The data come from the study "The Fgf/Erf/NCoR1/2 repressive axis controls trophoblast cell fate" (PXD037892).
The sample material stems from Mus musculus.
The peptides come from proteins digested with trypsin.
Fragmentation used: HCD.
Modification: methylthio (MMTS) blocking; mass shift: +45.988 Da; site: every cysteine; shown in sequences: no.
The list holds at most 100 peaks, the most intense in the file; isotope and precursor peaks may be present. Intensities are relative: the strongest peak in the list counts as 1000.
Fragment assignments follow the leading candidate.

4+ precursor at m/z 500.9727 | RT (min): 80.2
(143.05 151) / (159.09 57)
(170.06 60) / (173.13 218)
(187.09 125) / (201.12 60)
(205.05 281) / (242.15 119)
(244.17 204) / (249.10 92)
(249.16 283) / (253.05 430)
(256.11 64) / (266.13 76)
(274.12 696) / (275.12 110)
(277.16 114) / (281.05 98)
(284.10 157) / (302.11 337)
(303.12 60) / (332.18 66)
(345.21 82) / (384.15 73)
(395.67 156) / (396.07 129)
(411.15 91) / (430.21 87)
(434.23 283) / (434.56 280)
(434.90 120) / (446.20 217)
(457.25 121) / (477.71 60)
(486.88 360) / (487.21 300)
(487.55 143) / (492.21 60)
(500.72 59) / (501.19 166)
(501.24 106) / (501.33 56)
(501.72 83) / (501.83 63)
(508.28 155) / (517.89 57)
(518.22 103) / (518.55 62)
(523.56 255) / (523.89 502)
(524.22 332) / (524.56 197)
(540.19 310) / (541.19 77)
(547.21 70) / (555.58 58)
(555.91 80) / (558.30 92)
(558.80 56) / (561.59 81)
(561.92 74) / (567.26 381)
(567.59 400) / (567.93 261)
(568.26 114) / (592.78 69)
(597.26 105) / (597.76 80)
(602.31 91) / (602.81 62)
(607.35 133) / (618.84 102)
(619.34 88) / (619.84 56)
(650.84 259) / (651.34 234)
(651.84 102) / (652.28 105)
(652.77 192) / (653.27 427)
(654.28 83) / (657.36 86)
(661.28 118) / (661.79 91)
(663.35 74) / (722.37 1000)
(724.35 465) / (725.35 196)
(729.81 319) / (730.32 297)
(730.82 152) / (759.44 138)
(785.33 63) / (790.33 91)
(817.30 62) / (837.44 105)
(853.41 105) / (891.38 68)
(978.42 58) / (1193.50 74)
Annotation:
159.09: W immonium
274.12: a2
275.12: a2 isotope
284.10: b2-H2O
302.11: b2
303.12: b2 isotope
395.67: y6 2+
411.15: y3
446.20: y7 2+
486.88: y12 3+
487.21: y12 3+ isotope
487.55: y12 3+ 2nd isotope
540.19: y4
541.19: y4 isotope
567.26: y14 3+
567.59: y14 3+ isotope
567.93: y14 3+ 2nd isotope
568.26: y14 3+ 3rd isotope
597.26: y10 2+
597.76: y10 2+ isotope
652.28: y11-H2O 2+
652.77: y11-NH3 2+
653.27: y5
654.28: y5 isotope
661.28: y11 2+
661.79: y11 2+ isotope
729.81: y12 2+
730.32: y12 2+ isotope
730.82: y12 2+ 2nd isotope
785.33: y13-NH3 2+
790.33: y6
891.38: y7
978.42: y8
1193.50: y10
Ranked matches:
  DWIQHQNTSTHIESCR | very high, 99%
Mods: only the fixed ones
Precursor mass error: -0.6 ppm
Share of listed intensity explained: 40%
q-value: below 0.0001
Observed mass: 1999.862 Da
Residues whose order the peaks leave open: D1-W2, I3-Q4, N7-T8, S14-R16